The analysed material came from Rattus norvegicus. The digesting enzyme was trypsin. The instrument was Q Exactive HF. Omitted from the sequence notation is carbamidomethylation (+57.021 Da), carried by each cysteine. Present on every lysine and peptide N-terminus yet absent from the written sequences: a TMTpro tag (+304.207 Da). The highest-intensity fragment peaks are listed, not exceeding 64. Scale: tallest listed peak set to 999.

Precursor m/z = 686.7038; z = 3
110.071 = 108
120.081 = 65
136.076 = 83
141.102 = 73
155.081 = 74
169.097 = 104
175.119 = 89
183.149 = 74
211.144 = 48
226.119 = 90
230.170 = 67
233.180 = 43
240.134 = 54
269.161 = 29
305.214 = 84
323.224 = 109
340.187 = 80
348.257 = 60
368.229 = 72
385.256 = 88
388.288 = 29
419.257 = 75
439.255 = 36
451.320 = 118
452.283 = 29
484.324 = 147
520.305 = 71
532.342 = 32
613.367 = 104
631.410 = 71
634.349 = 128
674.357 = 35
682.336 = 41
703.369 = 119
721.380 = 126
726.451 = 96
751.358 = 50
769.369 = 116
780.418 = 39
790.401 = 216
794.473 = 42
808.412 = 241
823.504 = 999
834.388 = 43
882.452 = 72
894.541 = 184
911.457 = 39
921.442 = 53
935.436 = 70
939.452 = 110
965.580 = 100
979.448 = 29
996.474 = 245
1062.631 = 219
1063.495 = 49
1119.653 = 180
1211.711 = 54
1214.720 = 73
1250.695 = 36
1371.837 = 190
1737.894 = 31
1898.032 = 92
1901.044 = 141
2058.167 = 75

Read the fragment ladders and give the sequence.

Given a precursor m/z of 686.7038 and a charge of 3+, the neutral mass equals 2057.090 Da.

y series, C-terminal end first, starting from the mass of water plus a proton (19.018):
y1 175.119: +156.101 = R
y3 385.256: +210.137 = a gap consistent with L/I + P
y4 484.324: +99.068 = V
y5 613.367: +129.043 = E
y6 726.451: +113.084 = L/I
y7 823.504: +97.053 = P
y8 894.541: +71.037 = A
y9 965.580: +71.039 = A
y10 1062.631: +97.051 = P
y11 1119.653: +57.022 = G
y12 1250.695: +131.042 = M
The last y ion falls 807.40 short of MH+, which corresponds to residues left unassigned

b ions read from the N-terminal end; the starting point is a proton (1.007):
b1 419.257: +418.250 = N with the terminal +304.21
b2 520.305: +101.048 = T
b3 634.349: +114.044 = N
b4 721.380: +87.031 = S
b5 808.412: +87.032 = S
b6 939.452: +131.040 = M
b7 996.474: +57.022 = G

Result: NTNSSMGPAAPLEV[gap 210.137]R, incomplete where a mass is shown. L stands for leucine or isoleucine, which have the same mass.

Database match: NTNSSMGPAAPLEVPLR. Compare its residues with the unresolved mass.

Gap 210.137 -> PL (210.137)
Peptide mass: 2057.090 Da (calculated).

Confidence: 99%
Interpreted peaks: 175.119: y1 | 385.256: y3 | 484.324: y4 | 613.367: y5 | 726.451: y6 | 823.504: y7 | 894.541: y8 | 965.580: y9 | 1062.631: y10 | 1119.653: y11 | 1250.695: y12 | 419.257: b1 | 520.305: b2 | 634.349: b3 | 721.380: b4 | 808.412: b5 | 939.452: b6 | 996.474: b7 | 368.229: y3-NH3 | 703.369: b4-H2O | 790.401: b5-H2O | 921.442: b6-H2O | 979.448: b7-NH3 | 780.418: a5 | 911.457: a6 | 141.102: internal PA-CO | 155.081: internal GP | 169.097: internal PA | 183.149: internal PL-CO | 211.144: internal PL | 226.119: internal GPA | 240.134: internal PAA | 340.187: internal PLE | 439.255: internal PLEV | 305.214: whole tag